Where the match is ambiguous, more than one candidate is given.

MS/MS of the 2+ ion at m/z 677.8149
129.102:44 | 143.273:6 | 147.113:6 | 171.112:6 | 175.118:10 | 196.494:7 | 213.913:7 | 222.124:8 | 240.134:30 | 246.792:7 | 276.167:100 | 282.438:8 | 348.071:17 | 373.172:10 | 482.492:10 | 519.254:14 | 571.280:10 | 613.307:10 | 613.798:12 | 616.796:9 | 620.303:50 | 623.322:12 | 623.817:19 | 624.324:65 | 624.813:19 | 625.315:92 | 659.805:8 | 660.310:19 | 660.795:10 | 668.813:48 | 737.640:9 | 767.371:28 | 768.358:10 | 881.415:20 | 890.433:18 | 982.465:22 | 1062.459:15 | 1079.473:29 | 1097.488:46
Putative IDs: {"EKDTNFTGADTR": "very high"}
PTMs: none
Bonds covered: 8 of 11
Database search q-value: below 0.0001
Residues the ladder does not order: E1-K2, G8-D10
Labelled peaks: 175.12 y1; 276.17 y2; 519.25 y5; 620.30 y6; 767.37 y7; 881.42 y8; 982.47 y9; 1097.49 y10; 373.17 b3; 1079.47 b10; 240.13 b2-H2O; 668.81 parent-H2O++

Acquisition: Experimental condition: material: cell lysate; treatment: vehicle (DMSO); time: 4 h. Digestion enzyme: trypsin. Acquired on Orbitrap Fusion.